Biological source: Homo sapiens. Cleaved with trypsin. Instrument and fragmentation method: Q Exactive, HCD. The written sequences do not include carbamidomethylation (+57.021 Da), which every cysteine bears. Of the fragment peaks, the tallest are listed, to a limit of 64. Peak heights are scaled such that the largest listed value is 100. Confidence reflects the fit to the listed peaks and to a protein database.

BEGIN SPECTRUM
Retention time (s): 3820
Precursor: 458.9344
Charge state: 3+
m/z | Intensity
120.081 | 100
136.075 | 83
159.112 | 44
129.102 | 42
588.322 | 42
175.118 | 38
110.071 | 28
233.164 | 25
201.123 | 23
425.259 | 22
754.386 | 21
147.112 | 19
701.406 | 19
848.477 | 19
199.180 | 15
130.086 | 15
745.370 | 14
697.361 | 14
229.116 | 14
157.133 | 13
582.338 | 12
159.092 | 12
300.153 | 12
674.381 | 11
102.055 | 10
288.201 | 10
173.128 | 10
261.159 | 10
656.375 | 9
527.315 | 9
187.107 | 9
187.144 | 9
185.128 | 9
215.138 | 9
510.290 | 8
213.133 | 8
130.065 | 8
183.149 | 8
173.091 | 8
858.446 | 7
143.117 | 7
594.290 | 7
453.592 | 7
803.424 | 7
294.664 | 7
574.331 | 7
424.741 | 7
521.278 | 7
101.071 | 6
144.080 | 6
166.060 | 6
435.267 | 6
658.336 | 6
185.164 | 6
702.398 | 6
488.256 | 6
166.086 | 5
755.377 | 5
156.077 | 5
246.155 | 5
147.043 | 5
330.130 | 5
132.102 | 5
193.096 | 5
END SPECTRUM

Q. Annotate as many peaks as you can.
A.
110.071	Imm-H
120.081	Imm-F
136.075	Imm-Y
157.133	internal LA-28
175.118	y1
185.128	internal LA
201.123	internal DL-28
213.133	y3(2+)
229.116	internal DL
233.164	internal FL-28
261.159	internal FL
288.201	y2
294.664	y4(2+)
300.153	internal DLA
424.741	y6(2+)
425.259	y3
510.290	b5-17
527.315	b5
588.322	y4
656.375	b6-18
674.381	b6
701.406	y5
848.477	y6

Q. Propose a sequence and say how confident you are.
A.
1. KDLAVFLYHLR: confident, 99%

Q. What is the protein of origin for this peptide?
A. Solute carrier family 12 member 4 (SLC12A4, Q9UP95), residues 893 to 903.

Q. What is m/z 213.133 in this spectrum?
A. Peak at m/z 213.133, assigned y3(2+): the last 3 residues (HLR), charge 2+.

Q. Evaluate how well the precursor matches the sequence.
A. Computed m/z 458.9346, giving -0.4 ppm error.

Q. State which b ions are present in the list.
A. b5 and b6.